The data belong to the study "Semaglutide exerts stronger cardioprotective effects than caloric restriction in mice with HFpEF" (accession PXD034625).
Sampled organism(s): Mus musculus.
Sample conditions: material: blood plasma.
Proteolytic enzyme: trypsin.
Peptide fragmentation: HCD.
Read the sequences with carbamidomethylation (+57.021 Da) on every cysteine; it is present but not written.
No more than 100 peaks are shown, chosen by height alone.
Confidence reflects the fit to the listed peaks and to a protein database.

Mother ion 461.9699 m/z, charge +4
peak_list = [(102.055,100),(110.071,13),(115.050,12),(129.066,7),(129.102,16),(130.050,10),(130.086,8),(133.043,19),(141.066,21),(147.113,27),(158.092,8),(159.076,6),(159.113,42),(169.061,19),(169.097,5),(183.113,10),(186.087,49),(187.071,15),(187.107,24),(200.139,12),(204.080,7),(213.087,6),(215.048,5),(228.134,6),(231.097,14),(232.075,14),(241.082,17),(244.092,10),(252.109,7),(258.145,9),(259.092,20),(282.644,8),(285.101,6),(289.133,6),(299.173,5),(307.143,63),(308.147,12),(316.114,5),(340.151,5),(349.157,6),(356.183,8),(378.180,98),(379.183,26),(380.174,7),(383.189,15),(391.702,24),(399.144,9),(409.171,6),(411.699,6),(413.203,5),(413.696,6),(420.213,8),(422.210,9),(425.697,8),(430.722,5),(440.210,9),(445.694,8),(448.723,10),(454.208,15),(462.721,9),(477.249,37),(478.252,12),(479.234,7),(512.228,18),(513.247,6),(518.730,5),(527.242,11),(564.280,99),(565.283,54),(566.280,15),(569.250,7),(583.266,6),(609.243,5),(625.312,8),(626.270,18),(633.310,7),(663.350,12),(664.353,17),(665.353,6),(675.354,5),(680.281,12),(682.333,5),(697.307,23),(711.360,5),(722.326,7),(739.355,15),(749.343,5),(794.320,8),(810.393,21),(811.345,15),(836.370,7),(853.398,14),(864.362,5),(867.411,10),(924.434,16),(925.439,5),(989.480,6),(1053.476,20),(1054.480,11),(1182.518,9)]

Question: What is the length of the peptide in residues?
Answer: Number of residues: 17.

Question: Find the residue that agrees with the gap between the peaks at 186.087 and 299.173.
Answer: It works out to 113.086, which fits leucine or isoleucine (L/I) (residue mass 113.084).

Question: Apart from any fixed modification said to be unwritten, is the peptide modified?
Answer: Modified: yes (oxidation on M4).

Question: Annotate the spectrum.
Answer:
147.113  y1+ +K
307.143  y2+ +C
378.180  y3+ +A
477.249  y4+ +V
564.280  y5+ +S
282.644  y5++
663.350  y6+ +V
186.087  b2+ +AN
299.173  b3+ +L
583.266  b5+ +M(+15.99)H
697.307  b6+ +N
349.157  b6++
810.393  b7+ +L
867.411  b8+ +G
924.434  b9+ +G
1053.476  b10+ +E
527.242  b10++
1182.518  b11+ +E
129.102  y1-H2O+
130.086  y1-NH3+
289.133  y2-H2O+
169.061  b2-NH3+
633.310  b6-CH4SO+
680.281  b6-NH3+
340.151  b6-H2O++
425.697  b8-NH3++
454.208  b9-NH3++
989.480  b10-CH4SO+
518.730  b10-NH3++
158.092  a2+
115.050  int GG
159.076  int GE-CO
159.113  int VS-CO
169.097  int VS-H2O
187.071  int GE
187.107  int VS
200.139  int NL-CO
204.080  int AC-CO
228.134  int NL
231.097  int EE-CO
232.075  int AC
241.082  int EE-H2O
244.092  int GGE
252.109  int HN
258.145  int SVA
259.092  int EE
285.101  int M(+15.99)H
316.114  int GEE
399.144  int M(+15.99)HN
512.228  int NLM(+15.99)H
102.055  Imm-E
110.071  Imm-H
133.043  Imm-C(cam)
308.147  y2+ isotope
379.183  y3+ isotope
478.252  y4+ isotope
565.283  y5+ isotope
925.439  b9+ isotope
1054.480  b10+ isotope

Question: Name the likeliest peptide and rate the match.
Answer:
#1 ANLM(+15.99)HNLGGEEVSVACK: very strong

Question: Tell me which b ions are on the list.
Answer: b2, b3, b5, b6, b7, b8, b9, b10 and b11.